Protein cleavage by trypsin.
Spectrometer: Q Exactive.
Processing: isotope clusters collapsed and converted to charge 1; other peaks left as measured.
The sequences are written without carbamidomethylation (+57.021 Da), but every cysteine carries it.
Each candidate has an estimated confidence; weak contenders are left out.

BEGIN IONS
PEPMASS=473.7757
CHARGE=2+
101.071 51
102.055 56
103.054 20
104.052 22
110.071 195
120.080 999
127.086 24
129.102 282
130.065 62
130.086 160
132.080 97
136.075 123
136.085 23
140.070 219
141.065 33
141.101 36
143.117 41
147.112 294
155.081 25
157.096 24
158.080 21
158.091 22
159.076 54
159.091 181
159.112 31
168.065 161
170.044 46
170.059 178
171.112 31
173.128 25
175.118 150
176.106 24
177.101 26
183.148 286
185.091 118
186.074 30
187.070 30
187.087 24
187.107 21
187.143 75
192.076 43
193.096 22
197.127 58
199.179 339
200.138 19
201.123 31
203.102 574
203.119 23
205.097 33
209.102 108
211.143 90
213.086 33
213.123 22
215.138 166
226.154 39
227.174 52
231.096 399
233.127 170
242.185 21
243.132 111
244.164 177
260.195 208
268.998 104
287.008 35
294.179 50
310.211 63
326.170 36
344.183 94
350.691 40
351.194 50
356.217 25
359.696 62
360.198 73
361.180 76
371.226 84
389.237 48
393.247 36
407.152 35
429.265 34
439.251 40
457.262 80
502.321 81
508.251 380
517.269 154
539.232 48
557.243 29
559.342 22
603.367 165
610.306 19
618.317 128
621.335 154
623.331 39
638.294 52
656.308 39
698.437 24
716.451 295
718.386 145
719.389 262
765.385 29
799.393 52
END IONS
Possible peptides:
1. TELTLELK 60%
2. TELTIELK 35%
The sequence fits with Ile and with Leu.
Observed mass: 945.537 Da
Explained peaks (top candidate):
y1 147.112
y2 260.195
y3 389.237
y4 502.321
y5 603.367
y6 716.451
b2 231.096
b3 344.183
y1-H2O 129.102
y1-NH3 130.086
y2-H2O 242.185
y3-H2O 371.226
y6-H2O 698.437
b2-H2O 213.086
b3-H2O 326.170
a2 203.102
int LEL 356.217
int ELTL 457.262
E immonium 102.055